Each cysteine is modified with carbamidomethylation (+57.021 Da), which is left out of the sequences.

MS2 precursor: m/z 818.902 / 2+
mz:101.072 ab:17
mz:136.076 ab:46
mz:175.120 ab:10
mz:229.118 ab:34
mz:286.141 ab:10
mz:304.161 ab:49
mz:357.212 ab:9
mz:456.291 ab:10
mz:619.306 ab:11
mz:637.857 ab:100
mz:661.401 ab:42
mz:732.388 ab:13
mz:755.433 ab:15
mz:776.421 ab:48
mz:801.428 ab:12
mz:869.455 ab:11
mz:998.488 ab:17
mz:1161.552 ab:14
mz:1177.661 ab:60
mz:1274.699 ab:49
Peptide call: LAQYYEHLSIDER, 99%
PTMs: none
Theoretical neutral mass: 1635.7893 Da
Intensity explained: 31%
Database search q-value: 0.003
Observed mass: 1635.789 Da
Peak labels:
m/z 175.120: y1
m/z 304.161: y2
m/z 619.306: y5
m/z 732.388: y6
m/z 998.488: y8
m/z 1161.552: y9
m/z 101.072: Imm-Q
m/z 136.076: Imm-Y

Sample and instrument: Digestion enzyme: trypsin. MS used: Q Exactive.